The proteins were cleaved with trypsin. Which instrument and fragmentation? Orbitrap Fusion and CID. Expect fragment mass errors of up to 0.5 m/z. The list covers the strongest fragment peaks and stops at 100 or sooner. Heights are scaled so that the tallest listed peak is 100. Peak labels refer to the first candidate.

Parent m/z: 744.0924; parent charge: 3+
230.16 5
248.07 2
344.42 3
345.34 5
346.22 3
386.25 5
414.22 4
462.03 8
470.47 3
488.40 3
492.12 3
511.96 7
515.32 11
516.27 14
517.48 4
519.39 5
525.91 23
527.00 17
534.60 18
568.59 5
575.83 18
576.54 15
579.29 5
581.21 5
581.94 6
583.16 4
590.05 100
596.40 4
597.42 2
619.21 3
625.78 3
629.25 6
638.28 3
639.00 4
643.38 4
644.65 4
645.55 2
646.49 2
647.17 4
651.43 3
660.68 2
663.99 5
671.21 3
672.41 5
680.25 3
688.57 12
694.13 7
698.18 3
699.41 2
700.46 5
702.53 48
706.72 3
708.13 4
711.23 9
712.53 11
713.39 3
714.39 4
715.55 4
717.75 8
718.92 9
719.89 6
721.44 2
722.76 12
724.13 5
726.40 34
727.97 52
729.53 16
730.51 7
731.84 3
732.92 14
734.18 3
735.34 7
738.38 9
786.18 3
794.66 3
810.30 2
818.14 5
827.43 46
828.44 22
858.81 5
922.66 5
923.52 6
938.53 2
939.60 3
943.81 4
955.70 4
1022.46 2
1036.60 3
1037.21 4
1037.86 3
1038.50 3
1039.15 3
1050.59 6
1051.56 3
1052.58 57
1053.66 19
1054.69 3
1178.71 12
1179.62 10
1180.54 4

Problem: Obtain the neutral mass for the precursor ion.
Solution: First m/z − 1.00728, then × 3: 2229.255 Da.

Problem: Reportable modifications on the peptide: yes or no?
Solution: Yes, it is modified: a TMT 6/10/11-plex tag on the N-terminus and acetylation on K14.

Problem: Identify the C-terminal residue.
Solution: R, that is, arginine.

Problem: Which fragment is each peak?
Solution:
- y_3, 345.34
- b_1, 386.25
- y_4, 515.32
- b_7^2, 525.91
- b_8^2, 590.05
- b_3, 596.40
- y_5, 643.38
- b_10^2, 702.53
- y_6-H2O, 712.53
- y_12^2, 718.92
- precursor-H2O^3, 738.38
- y_7, 827.43
- y_7 M+1, 828.44
- b_6, 922.66
- b_7, 1050.59
- b_7 M+1, 1051.56
- y_9, 1052.58
- y_9 M+1, 1053.66
- b_8, 1178.71
- b_8 M+1, 1179.62

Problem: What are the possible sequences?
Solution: [TMT6plex]-RPLPTQQQPQPSQK[Acetyl]LGR (almost certain)